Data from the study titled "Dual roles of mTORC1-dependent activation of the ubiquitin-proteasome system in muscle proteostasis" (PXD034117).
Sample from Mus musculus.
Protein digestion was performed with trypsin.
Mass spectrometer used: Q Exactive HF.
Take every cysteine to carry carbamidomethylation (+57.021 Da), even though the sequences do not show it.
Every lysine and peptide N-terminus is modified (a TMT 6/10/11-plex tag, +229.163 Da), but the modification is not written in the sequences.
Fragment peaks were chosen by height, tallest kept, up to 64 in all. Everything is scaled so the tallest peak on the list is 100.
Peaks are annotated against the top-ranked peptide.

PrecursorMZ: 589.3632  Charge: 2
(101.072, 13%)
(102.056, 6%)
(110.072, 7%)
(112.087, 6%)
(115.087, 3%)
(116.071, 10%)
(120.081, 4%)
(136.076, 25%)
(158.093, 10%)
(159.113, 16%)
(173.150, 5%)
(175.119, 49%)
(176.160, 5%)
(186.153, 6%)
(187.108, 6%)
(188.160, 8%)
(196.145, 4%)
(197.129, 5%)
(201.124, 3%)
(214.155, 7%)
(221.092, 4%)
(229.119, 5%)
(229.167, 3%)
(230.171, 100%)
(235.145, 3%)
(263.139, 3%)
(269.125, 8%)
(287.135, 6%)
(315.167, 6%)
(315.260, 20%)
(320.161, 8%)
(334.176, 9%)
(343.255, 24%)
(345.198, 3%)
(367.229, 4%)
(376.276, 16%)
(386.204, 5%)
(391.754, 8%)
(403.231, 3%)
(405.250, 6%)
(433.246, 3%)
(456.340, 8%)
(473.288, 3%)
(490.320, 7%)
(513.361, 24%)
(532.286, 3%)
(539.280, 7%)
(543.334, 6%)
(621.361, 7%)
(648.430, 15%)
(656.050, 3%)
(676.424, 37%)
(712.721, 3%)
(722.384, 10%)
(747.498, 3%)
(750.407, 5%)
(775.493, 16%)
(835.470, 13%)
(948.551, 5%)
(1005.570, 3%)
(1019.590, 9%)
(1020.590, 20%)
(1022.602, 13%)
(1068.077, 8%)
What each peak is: 175.119 is y1 +R | 403.231 is y3 +VE | 722.384 is y6 +GYV | 835.470 is y7 +I | 343.255 is b1 +I | 456.340 is b2 +I | 513.361 is b3 +G | 676.424 is b4 +Y | 775.493 is b5 +V | 158.093 is y1-NH3 | 287.135 is y2-NH3 | 386.204 is y3-NH3 | 315.260 is a1 | 648.430 is a4 | 747.498 is a5 | 320.161 is internal GYV | 334.176 is internal IGY | 433.246 is internal IGYV | 102.056 is E immonium | 112.087 is R-NH3 immonium | 136.076 is Y immonium | 230.171 is cleaved tag
Peptide call: IIGYVVER
Chance of being right: 0.99
Modifications: only the fixed ones
Elemental formula: C52[13C]4H93N12[15N]O14
Calculated monoisotopic mass: 1176.7069 Da
Cleavages seen: 6 of 7
Source protein: Titin (Ttn, A2ASS6)
Residues: 14910-14917
Species: Mus musculus
Neutral mass: 1176.712 Da